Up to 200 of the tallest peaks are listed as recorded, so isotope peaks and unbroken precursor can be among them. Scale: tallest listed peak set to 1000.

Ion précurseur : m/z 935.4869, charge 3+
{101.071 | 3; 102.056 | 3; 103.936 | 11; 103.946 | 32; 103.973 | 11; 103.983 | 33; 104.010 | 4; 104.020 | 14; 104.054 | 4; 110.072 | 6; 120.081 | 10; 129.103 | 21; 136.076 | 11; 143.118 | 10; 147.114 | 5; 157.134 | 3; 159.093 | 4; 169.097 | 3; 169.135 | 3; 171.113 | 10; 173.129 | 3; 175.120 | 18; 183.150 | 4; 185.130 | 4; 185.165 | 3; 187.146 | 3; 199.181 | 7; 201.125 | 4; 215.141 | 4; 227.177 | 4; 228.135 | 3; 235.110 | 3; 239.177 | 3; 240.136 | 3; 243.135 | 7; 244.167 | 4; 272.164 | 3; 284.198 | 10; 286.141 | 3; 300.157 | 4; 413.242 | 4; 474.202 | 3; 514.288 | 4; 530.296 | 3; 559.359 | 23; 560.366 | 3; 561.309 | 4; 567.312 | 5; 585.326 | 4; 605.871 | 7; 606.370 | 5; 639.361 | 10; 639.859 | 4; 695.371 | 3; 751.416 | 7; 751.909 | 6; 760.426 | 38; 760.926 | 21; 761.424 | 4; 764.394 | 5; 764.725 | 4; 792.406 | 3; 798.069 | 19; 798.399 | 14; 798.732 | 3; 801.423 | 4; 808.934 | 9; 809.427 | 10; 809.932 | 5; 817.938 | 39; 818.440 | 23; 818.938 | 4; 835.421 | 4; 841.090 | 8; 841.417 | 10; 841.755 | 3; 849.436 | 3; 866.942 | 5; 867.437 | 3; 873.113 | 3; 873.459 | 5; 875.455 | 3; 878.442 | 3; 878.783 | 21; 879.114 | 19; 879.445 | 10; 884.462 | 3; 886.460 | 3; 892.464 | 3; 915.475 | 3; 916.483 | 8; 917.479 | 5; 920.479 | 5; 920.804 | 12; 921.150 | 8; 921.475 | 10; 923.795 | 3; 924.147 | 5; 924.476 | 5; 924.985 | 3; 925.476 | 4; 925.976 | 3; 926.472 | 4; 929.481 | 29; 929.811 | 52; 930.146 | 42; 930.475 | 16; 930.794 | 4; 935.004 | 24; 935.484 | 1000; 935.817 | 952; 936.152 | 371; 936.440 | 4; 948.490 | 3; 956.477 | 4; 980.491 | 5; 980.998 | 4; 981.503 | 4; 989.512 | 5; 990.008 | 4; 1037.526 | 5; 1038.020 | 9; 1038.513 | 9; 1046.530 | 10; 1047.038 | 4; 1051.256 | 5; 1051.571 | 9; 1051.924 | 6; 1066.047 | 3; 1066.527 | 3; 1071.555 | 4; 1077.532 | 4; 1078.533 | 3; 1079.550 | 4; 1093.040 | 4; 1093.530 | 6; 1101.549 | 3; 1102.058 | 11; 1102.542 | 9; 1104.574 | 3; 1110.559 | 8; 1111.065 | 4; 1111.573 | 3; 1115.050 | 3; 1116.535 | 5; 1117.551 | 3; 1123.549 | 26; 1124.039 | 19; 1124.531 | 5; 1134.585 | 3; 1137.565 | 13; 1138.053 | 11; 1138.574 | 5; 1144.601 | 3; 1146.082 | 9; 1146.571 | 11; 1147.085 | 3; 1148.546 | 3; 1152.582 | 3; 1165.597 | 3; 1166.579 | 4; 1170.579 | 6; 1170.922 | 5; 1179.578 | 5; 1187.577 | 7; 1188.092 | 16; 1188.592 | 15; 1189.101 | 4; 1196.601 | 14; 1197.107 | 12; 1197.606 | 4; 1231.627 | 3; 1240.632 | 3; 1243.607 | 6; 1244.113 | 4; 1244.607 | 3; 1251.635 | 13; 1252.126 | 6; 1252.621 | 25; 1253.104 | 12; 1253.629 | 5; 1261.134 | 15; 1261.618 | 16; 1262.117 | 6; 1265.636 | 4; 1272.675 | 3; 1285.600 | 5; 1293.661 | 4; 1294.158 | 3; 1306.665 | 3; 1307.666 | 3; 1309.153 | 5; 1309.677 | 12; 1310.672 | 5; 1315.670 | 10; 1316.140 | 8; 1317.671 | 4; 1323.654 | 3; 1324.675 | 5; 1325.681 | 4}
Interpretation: GLIETAQNEVDDIERQYRDGIITR
Conf.: confident
Chemical formula: C118H194N36O43 | Theoretical neutral mass: 2803.4100 Da | Error: +10.3 ppm | Backbone bonds with an ion: 15 of 23 | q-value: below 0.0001 | From protein: DNA-directed RNA polymerase subunit beta' (rpoC, Q727C6) | Position in protein: 646-669 | Species: Nitratidesulfovibrio vulgaris | Neutral mass: 2803.439 Da
Peak labels:
immonium Q: 101.071
immonium E: 102.056
immonium Y: 136.076
a(2): 143.118
b(2): 171.113
y(1): 175.120
internal IT-CO: 187.146
internal LI-CO: 199.181
internal IT: 215.141
internal LI: 227.177
internal IE: 243.135
b(3): 284.198
internal DGI: 286.141
b(4): 413.242
b(5): 514.288
y(5): 559.359
y(5) iso1: 560.366
y(9) 2+: 561.309
b(6)-H2O: 567.312
b(6): 585.326
y(10) 2+: 639.361
y(10) 2+ iso1: 639.859
b(7)-H2O: 695.371
y(12)-H2O 2+: 751.416
y(12)-NH3 2+: 751.909
y(12) 2+: 760.426
y(12) 2+ iso1: 760.926
y(12) 2+ iso2: 761.424
y(13)-H2O 2+: 808.934
b(8)-H2O: 809.427
y(13) 2+: 817.938
y(13) 2+ iso1: 818.440
y(13) 2+ iso2: 818.938
y(21) 3+: 841.090
y(21) 3+ iso1: 841.417
y(21) 3+ iso2: 841.755
y(14)-NH3 2+: 866.942
y(14)-NH3 2+ iso1: 867.437
y(14) 2+: 875.455
y(22) 3+: 878.783
y(22) 3+ iso1: 879.114
y(22) 3+ iso2: 879.445
y(15)-NH3 2+: 916.483
precursor-H2O 3+: 929.481
precursor-H2O 3+ iso1: 929.811
precursor-H2O 3+ iso2: 930.146
precursor-H2O 3+ iso3: 930.475
precursor 3+: 935.484
precursor 3+ iso1: 935.817
precursor 3+ iso2: 936.152
b(9): 956.477
y(16)-H2O 2+: 980.491
y(16)-H2O 2+ iso1: 980.998
y(16)-H2O 2+ iso2: 981.503
y(16) 2+: 989.512
y(16) 2+ iso1: 990.008
b(10)-H2O: 1037.526
y(17)-NH3 2+: 1038.020
y(17)-NH3 2+ iso1: 1038.513
y(17) 2+: 1046.530
y(17) 2+ iso1: 1047.038
y(18)-H2O 2+: 1101.549
y(18)-NH3 2+: 1102.058
y(9)-NH3: 1104.574
y(18) 2+: 1110.559
y(18) 2+ iso1: 1111.065
y(18) 2+ iso2: 1111.573
b(19) 2+: 1123.549
y(19)-NH3 2+: 1137.565
y(19) 2+: 1146.082
b(11): 1170.579
y(20)-NH3 2+: 1188.092
y(20)-NH3 2+ iso1: 1188.592
y(20)-NH3 2+ iso2: 1189.101
y(20) 2+: 1196.601
y(20) 2+ iso1: 1197.107
y(20) 2+ iso2: 1197.606
y(21)-NH3 2+: 1252.621
y(21) 2+: 1261.134
b(12): 1285.600
b(23)-H2O 2+: 1306.665
y(22)-NH3 2+: 1309.153
b(23) 2+: 1315.670
y(22) 2+: 1317.671

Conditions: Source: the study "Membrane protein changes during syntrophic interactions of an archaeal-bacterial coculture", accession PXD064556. The study covers Nitratidesulfovibrio vulgaris str. Hildenborough and Methanococcus maripaludis S2. Experimental condition: material: whole cells; medium: CCMA medium, anaerobic, 37 °C; time: stationary phase. The sample was digested using trypsin. Spectra from Orbitrap Exploris 480, fragmentation method HCD.